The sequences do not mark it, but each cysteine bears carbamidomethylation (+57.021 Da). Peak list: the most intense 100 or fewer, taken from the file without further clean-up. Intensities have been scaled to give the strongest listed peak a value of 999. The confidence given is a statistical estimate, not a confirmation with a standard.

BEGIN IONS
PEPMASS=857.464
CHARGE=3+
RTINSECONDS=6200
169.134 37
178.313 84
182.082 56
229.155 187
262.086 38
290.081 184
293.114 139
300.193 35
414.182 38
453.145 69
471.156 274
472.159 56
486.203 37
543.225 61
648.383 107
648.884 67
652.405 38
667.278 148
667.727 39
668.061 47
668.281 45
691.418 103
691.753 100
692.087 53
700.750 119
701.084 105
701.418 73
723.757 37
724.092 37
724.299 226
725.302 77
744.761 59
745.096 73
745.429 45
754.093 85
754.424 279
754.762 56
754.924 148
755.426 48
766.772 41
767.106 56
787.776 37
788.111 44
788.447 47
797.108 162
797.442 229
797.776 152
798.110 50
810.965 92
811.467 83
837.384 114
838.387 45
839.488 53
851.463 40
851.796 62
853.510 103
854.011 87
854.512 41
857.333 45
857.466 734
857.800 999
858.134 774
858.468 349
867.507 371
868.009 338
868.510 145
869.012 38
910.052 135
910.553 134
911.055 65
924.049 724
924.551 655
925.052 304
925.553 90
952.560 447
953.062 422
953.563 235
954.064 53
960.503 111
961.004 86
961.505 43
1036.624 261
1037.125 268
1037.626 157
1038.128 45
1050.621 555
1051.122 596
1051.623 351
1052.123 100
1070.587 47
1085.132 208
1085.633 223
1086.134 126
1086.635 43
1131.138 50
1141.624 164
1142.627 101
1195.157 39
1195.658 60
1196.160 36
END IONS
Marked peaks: 857.800 (p 3+ iso1), 858.134 (p 3+ iso2), 857.466 (p 3+), 924.049 (b18 2+), 924.551 (b18 2+ iso1), 1051.122 (b21 2+ iso1), 1050.621 (b21 2+), 952.560 (b19 2+), 953.062 (b19 2+ iso1), 867.507 (b17 2+), 1051.623 (b21 2+ iso2), 858.468 (p 3+ iso3), 868.009 (b17 2+ iso1), 925.052 (b18 2+ iso2), 754.424 (b15 2+), 471.156 (y3), 953.563 (b19 2+ iso2), 724.299 (y6), 290.081 (int CE), 667.278 (y5), 754.924 (b15 2+ iso1), 868.510 (b17 2+ iso2), 293.114 (y2-H2O), 837.384 (y7), 648.383 (b13 2+), 1052.123 (b21 2+ iso3), 810.965 (b16 2+), 925.553 (b18 2+ iso3), 811.467 (b16 2+ iso1), 725.302 (y6 iso1), 453.145 (y3-H2O), 648.884 (b13 2+ iso1), 851.796 (p-H2O 3+ iso1), 1195.658 (b23 2+ iso1), 182.082 (y1), 472.159 (y3 iso1), 954.064 (b19 2+ iso3), 755.426 (b15 2+ iso2), 838.387 (y7 iso1), 668.281 (y5 iso1), 851.463 (p-H2O 3+), 1195.157 (b23 2+), 869.012 (b17 2+ iso3), 414.182 (int GPVC), 262.086 (int CE-CO), 486.203 (int PVCE), 1196.160 (b23 2+ iso2), 300.193 (b3)
Ranking:
1. SLVDRVAAARGAKPDLILGPVCEY, 99%
PTMs: only the fixed ones
Formula: C113H188N32O34S
Share of listed intensity explained: 69%
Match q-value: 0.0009
Protein: Atrial natriuretic peptide receptor 3 (NPR3, P17342)
Position in protein: 115-138
Species: Homo sapiens
Residues the ladder does not order: S1-V3, D4-K13, P14-D15, P20-V21, C22-E23

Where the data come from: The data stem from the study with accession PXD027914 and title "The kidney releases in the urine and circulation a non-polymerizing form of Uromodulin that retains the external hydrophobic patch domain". The sample was obtained from Homo sapiens. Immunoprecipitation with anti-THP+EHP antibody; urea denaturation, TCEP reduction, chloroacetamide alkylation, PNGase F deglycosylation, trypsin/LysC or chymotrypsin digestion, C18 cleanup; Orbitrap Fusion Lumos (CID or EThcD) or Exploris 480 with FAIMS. Conditions of this sample: method: Orbitrap Fusion Lumos, chymotrypsin digest, EThcD. Proteolysis: chymotrypsin. MS2 fragmentation method: HCD.